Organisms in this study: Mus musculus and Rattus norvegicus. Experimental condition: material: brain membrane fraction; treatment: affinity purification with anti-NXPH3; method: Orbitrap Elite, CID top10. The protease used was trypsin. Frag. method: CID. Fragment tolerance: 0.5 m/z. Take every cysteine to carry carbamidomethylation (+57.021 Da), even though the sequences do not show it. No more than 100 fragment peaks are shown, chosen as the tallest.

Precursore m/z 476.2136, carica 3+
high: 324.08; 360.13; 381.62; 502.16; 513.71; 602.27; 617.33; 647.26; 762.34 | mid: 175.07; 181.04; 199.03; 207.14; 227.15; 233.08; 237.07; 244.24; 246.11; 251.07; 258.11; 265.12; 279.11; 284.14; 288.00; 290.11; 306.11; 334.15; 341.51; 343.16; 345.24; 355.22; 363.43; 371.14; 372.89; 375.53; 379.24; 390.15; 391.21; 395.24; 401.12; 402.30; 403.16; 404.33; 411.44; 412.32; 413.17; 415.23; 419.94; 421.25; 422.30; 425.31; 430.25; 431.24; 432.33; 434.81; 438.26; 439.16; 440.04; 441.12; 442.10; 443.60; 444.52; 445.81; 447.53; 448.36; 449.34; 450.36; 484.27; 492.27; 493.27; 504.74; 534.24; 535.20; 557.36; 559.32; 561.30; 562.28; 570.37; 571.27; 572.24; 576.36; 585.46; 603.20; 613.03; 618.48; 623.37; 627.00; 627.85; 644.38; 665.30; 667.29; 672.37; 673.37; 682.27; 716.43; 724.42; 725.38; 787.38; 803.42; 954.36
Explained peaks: y1+ at 175.07, y2+ at 246.11, y3+ at 360.13, y5+ at 602.27, y6+ at 762.34, y6++ at 381.62, y8++ at 513.71, y9++ at 570.37, y10++ at 627.85, b3+ at 288.00, b4+ at 401.12, b5+ at 502.16, b6+ at 665.30, b7++ at 413.17, b8+ at 954.36, b9++ at 534.24, y3-NH3+ at 343.16, b6-H2O++ at 324.08, b6-H2O+ or y11-H2O++ at 647.26, y5+ isotope at 603.20
Leading candidate: DGDITYCELNAR (99%)
Mods: only the fixed ones | Monoisotopic mass: 1425.6194 Da | Mass error: -0.3 ppm | Matched intensity: 42% | Cleavages seen: 10 of 11 | Neutral mass: 1425.619 Da